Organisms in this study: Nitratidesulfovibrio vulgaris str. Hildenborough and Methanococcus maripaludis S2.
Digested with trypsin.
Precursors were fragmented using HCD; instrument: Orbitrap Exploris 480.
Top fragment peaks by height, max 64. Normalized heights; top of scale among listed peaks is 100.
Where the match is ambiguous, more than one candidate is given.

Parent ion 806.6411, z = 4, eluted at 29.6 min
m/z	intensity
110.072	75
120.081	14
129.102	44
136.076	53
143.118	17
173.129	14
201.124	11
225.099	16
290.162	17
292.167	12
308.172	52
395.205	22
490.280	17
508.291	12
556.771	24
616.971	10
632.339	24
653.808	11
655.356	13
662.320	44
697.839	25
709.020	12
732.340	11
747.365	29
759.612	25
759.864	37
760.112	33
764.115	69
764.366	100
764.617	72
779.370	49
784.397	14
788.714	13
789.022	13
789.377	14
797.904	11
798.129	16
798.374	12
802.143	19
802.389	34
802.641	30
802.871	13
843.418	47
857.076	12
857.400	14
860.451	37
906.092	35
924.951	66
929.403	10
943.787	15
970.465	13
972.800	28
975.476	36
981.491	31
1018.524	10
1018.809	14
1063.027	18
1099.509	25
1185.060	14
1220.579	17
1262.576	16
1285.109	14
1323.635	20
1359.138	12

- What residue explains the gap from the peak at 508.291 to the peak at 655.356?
  It works out to 147.065, which fits phenylalanine (F) (residue mass 147.068).

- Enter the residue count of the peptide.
  27 amino acid residues.

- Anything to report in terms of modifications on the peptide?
  Negative.

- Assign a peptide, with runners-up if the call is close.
  AVHSLFEADEYLYKYAPNHDLDEEKAR - 99%

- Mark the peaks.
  [(110.07, "immonium H"), (120.08, "immonium F"), (136.08, "immonium Y"), (143.12, "a2"), (173.13, "internal-SL-CO"), (201.12, "internal-SL"), (225.10, "internal-HS"), (290.16, "b3-H2O"), (292.17, "internal-YK"), (308.17, "b3"), (395.21, "b4"), (490.28, "b5-H2O"), (508.29, "b5"), (556.77, "y9++"), (616.97, "y15+++"), (632.34, "y5"), (653.81, "y11-NH3++"), (655.36, "b6"), (662.32, "y11++"), (697.84, "y12++"), (709.02, "y17+++"), (747.37, "y6"), (764.12, "y25++++"), (764.37, "y25++++ isotope"), (764.62, "y25++++ 2nd isotope"), (779.37, "y13++"), (784.40, "b7"), (802.14, "precursor-H2O++++"), (802.39, "precursor-NH3++++"), (802.64, "precursor-NH3++++ isotope"), (843.42, "y14++"), (857.08, "y21+++"), (860.45, "y7"), (906.09, "y22+++"), (924.95, "y15++"), (943.79, "y23+++"), (970.47, "b9"), (972.80, "y24+++"), (975.48, "y8"), (981.49, "y16++"), (1063.03, "y17++"), (1099.51, "b10"), (1185.06, "y19++"), (1220.58, "y20++"), (1262.58, "b11"), (1285.11, "y21++"), (1323.64, "y11")]